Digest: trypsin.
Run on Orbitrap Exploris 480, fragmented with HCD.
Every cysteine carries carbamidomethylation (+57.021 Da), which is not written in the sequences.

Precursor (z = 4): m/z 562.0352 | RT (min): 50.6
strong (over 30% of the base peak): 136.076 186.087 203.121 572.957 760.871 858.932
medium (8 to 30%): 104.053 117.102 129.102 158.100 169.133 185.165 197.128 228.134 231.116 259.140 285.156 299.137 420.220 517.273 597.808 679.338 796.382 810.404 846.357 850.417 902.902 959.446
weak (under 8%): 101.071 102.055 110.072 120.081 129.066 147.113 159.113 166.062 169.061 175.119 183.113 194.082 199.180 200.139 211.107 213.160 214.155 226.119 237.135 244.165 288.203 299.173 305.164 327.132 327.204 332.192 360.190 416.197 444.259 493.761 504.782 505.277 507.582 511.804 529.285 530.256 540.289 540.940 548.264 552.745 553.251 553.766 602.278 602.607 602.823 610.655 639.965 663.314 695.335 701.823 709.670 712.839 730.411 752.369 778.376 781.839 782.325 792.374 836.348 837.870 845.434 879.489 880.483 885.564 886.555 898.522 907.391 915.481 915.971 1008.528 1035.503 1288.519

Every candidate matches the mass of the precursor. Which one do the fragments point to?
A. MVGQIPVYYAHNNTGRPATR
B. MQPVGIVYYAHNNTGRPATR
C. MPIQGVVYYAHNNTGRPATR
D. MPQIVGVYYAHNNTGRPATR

MVGQIPVYYAHNNTGRPATR (A). Series b and y, matched ions: 15 for A, 8 for B, 8 for C and 8 for D.

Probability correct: 99%
Interpreted peaks:
175.119	y1
444.259	y4
493.761	y9++
597.808	y11++
679.338	y12++
760.871	y13++
507.582	y13+++
810.404	y14++
858.932	y15++
572.957	y15+++
915.481	y16++
610.655	y16+++
231.116	b2
416.197	b4
529.285	b5
259.140	y2-NH3
850.417	y15-NH3++
203.121	a2
169.133	internal-PV-CO
186.087	internal-GQ
197.128	internal-PV
285.156	internal-VGQ
299.173	internal-GQI
360.190	internal-PVY
101.071	imm Q
104.053	imm M
110.072	imm H
136.076	imm Y
Apparently also in the isolation window: YYTFTDGQK, charge 2, m/z 561.76; its peaks: y1 147.113, b2 327.132, y3 332.192, y5 548.264, y6 695.335, y7 796.382, y8 959.446